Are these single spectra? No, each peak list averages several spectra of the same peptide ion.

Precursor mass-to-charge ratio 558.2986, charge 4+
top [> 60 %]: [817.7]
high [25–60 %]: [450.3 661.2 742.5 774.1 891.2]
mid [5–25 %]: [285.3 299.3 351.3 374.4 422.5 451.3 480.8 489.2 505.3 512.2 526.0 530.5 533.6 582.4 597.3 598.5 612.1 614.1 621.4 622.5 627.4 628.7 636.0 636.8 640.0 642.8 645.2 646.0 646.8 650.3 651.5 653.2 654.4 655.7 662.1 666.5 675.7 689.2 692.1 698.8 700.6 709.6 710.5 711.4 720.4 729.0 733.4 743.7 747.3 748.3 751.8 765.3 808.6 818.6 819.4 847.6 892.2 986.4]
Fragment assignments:
| m/z | ion |
|---|---|
| 351.3 | b3 |
| 374.4 | y3 or y6^2+ |
| 450.3 | b4 |
| 451.3 | b4 13C |
| 597.3 | b5 |
| 636.0 | y11-H2O^2+ |
| 645.2 | y11^2+ |
| 650.3 | y5 |
| 709.6 | y12^2+ |
| 733.4 | b13-H2O^2+ |
| 742.5 | b13^2+ |
| 747.3 | y6 |
| 774.1 | y13^2+ |
| 808.6 | y14-H2O^2+ |
| 817.7 | y14^2+ |
| 847.6 | b15^2+ |
| 891.2 | y15^2+ |
Rank 1: RGHVFSEEQRVGTPLYNIK
Est. probability: 99%
Mods: none
Chemical formula: C99H156N30O29
Theoretical neutral mass: 2229.1654 Da
Taxon: Schizosaccharomyces pombe
Residues whose order the peaks leave open: R1-H3, Q9-T13, Y16-K19

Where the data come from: This one is from Schizosaccharomyces pombe. Spectra were acquired by CID fragmentation. Fragment tolerance: 0.5 m/z.